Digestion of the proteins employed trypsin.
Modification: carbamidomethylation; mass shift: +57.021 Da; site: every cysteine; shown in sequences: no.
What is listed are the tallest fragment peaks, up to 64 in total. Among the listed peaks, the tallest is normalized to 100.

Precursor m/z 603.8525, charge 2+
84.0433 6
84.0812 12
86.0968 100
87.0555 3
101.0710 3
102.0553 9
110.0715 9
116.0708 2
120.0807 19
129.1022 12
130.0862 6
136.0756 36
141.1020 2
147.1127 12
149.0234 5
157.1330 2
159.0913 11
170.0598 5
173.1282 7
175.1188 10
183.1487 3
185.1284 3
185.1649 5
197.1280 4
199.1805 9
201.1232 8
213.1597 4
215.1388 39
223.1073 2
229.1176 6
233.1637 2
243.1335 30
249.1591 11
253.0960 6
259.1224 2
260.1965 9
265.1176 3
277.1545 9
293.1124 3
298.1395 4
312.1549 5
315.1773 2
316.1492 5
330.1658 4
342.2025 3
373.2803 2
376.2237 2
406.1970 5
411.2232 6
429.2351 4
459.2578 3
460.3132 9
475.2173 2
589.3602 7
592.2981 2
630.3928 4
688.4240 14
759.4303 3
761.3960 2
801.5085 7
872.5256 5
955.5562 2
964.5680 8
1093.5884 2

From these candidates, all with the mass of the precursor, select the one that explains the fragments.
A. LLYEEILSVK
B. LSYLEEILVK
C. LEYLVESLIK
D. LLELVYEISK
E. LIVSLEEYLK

Candidate C. A count of matched b and y ions gives 3 for A, 2 for B, 10 for C, 1 for D and 2 for E.

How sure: confident
Fragment annotation:
imm E-H2O	84.0433
imm K-NH3	84.0812
imm L/I	86.0968
imm E	102.0553
y(1)-H2O	129.1022
y(1)-NH3	130.0862
imm Y	136.0756
y(1)	147.1127
int(SL-CO)	173.1282
int(LV-CO)	185.1649
int(SL)	201.1232
int(LV)	213.1597
a(2)	215.1388
int(VE)	229.1176
b(2)	243.1335
int(YL-CO)	249.1591
y(2)	260.1965
int(EY-CO)	265.1176
int(YL)	277.1545
int(EY)	293.1124
int(VES-H2O)	298.1395
int(ESL-H2O)	312.1549
int(VES)	316.1492
int(ESL)	330.1658
int(LVE)	342.2025
y(3)	373.2803
int(YLV)	376.2237
b(3)	406.1970
int(LVES)	429.2351
y(4)	460.3132
y(5)	589.3602
y(6)	688.4240
y(7)	801.5085
y(8)	964.5680